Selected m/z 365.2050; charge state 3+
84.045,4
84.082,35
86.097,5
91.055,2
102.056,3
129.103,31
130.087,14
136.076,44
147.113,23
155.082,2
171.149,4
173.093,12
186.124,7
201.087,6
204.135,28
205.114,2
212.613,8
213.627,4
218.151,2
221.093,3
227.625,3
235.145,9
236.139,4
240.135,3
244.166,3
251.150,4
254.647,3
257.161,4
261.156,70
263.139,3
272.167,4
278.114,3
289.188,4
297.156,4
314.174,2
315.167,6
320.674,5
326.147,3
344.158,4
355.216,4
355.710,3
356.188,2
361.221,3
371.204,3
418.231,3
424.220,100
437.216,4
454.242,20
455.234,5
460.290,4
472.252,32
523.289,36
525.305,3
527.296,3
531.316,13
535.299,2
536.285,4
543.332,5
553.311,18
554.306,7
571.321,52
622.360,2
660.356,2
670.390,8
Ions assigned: 84.045 = immonium Q-NH3, 84.082 = immonium K-NH3, 129.103 = y1-H2O, 130.087 = y1-NH3, 136.076 = immonium Y, 147.113 = y1, 186.124 = y2-H2O, 204.135 = y2, 212.613 = y4^2, 221.093 = int YG, 227.625 = b5-H2O^2, 235.145 = int VY-CO, 240.135 = b2-NH3, 257.161 = b2, 261.156 = y3, 263.139 = int VY, 278.114 = int YGG, 297.156 = b3-NH3, 315.167 = int GGTV, 344.158 = int QGGT, 371.204 = b4, 424.220 = y4, 454.242 = b5-H2O, 472.252 = b5, 523.289 = y5, 553.311 = b6-H2O, 571.321 = b6, 622.360 = y6, 670.390 = b7
Ranking:
* KQGGTVVYGGK (very high)
PTMs: none
Formula: C48H80N14O15
Calculated mass: 1092.5928 Da
Matched intensity: 80%
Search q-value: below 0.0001
Source protein: Alpha-aminoadipic semialdehyde dehydrogenase (Aldh7a1, Q9DBF1)
Position in protein: 390-400
Taxon: Mus musculus

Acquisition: Taxonomy: Mus musculus. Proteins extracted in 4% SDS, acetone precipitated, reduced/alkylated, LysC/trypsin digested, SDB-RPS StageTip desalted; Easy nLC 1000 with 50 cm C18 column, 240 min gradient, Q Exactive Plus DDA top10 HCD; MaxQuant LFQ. Sample conditions: material: primary hepatocytes; genotype: liver-specific Cluh knockout. Peptides were generated by digestion with trypsin. MS/MS fragmentation: HCD.